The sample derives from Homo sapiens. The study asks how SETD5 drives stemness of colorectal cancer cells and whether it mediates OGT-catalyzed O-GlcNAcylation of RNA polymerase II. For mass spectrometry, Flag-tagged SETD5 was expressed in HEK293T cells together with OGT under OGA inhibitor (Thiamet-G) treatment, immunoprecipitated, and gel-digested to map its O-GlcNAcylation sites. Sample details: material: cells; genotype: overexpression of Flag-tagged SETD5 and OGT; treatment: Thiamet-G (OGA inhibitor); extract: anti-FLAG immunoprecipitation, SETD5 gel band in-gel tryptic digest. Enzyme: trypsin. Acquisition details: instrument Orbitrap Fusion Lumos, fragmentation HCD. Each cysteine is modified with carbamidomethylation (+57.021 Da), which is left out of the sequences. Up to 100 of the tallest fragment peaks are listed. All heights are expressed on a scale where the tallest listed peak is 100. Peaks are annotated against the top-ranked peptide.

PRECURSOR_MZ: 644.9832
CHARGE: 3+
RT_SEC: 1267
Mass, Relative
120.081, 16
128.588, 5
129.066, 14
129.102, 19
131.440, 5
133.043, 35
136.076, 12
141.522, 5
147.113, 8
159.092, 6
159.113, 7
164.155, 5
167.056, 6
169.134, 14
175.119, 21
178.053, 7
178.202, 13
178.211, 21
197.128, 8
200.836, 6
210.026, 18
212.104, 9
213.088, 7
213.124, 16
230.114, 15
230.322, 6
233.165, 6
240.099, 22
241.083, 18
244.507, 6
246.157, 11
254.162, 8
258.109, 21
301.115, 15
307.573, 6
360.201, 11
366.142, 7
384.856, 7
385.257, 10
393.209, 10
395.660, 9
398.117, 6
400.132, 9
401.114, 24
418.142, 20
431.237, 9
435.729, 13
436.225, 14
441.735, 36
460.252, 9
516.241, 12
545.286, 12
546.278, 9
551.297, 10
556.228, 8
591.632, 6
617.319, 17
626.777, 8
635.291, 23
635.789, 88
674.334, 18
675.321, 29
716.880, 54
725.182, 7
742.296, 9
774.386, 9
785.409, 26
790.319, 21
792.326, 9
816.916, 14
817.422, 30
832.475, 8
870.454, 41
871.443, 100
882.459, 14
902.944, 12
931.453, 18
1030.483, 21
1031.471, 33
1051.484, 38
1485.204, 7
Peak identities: 175.119 = y1, 246.157 = y2, 360.201 = y4, 431.237 = y5, 617.319 = y6, 785.409 = y8, 393.209 = y8^2, 882.459 = y9, 441.735 = y9^2, 716.880 = y14^2, 816.916 = y16^2, 902.944 = y18^2, 931.453 = y19^2, 129.066 = b2, 301.115 = b4, 1051.484 = b11, 551.297 = int(PRPAE), 159.092 = immonium W
First choice: AGGDAEPRPAEPPAWAGGAR
Reliability: 0.90
Mods: none
Monoisotopic mass: 1931.9238 Da
Backbone bonds with an ion: 11 of 19
Measured neutral mass: 1931.928 Da
Order taken from the database: G3-D4, A5-E6, P7-E11, P13-A14